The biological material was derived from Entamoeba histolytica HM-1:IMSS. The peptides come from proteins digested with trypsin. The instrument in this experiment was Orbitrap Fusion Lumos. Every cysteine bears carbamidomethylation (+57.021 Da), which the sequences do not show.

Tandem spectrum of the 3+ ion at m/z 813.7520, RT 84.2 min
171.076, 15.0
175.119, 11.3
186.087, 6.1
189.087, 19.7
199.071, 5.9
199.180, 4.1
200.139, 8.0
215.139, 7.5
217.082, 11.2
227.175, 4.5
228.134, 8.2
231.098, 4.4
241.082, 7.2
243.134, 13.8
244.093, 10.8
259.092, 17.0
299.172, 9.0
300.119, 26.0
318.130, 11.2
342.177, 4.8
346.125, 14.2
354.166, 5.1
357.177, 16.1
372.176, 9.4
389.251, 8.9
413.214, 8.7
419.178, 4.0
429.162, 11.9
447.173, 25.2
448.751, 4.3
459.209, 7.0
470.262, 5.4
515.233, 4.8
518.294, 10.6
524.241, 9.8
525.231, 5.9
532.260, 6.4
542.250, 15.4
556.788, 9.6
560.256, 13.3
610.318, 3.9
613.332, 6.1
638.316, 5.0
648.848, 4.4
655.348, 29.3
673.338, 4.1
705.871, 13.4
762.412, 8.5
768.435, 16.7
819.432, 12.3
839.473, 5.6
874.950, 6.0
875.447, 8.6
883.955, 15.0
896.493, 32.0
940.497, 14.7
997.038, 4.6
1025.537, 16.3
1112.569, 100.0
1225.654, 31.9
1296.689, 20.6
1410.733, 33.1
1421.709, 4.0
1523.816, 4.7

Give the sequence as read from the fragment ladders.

Precursor: m/z 813.7520; charge: 3+; neutral mass: 2438.234 Da.

The y ladder begins at 19.018 (water plus a proton) and is read from the C-terminus:
y1 175.119: +156.101 = R
y3 389.251: +214.132 = tentatively L/I + T, order unknown
y4 518.294: +129.043 = E
y5 655.348: +137.054 = H
y6 768.435: +113.087 = L/I
y7 839.473: +71.038 = A
y8 896.493: +57.020 = G
y9 1025.537: +129.044 = E
y10 1112.569: +87.032 = S
y11 1225.654: +113.085 = L/I
y12 1296.689: +71.035 = A
y13 1410.733: +114.044 = N
y14 1523.816: +113.083 = L/I
Mass difference, last y ion to MH+: 915.43 = an unassigned stretch

b-ion ladder, read starting at the N-terminus, from a single proton (1.007):
b2 189.087: +188.080 = tentatively G + M, or S + T, order unknown
b3 318.130: +129.043 = E
b4 447.173: +129.043 = E
b5 560.256: +113.083 = L/I
b6 673.338: +113.082 = L/I

Across the two ladders, b 673.338 to the complement of y 1523.816: 243.09 = tentatively D + Q, or E + N, or G + W, order unknown

So far the sequence reads [gap 188.080]EELL[gap 243.09]LNALSEGALHE[gap 214.132]R, with masses in place of the unread parts. L is written for L/I.

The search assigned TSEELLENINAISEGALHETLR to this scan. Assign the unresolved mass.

188.080 = TS (calculated 188.080)
243.09 = EN (calculated 243.086)
214.132 = TL (calculated 214.132)
Total: 2438.229 Da calculated, 2438.234 Da from the precursor.

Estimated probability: 99%
Matched peaks:
1112.57	y10
1410.73	y13
896.49	y8
1225.65	y11
655.35	y5
300.12	b3-H2O
447.17	b4
1296.69	y12
189.09	b2
259.09	internal EE
768.44	y6
1025.54	y9
357.18	internal LEN
542.25	b5-H2O
171.08	b2-H2O
883.96	y16 2+
940.50	y17 2+
346.13	internal SEE
243.13	internal EL
705.87	y13 2+
560.26	b5
819.43	y15 2+
429.16	b4-H2O
175.12	y1
217.08	internal SE
318.13	b3
244.09	internal EN
518.29	y4
556.79	y10 2+
372.18	internal EEL
299.17	internal INA
389.25	y3
413.21	internal NINA
875.45	y16-NH3 2+
762.41	y14 2+
228.13	internal NI
200.14	internal NI-CO
215.14	internal TL
241.08	internal EE-H2O
459.21	internal SEEL
532.26	a5
613.33	y11 2+
186.09	internal NA
874.95	y16-H2O 2+
199.07	internal SE-H2O
839.47	y7
470.26	internal LLEN
354.17	internal EEL-H2O
342.18	internal NIN
1523.82	y14
997.04	y18 2+
227.18	internal LL
648.85	y12 2+
231.10	internal ET
448.75	y8 2+
673.34	b6
199.18	internal LL-CO
419.18	a4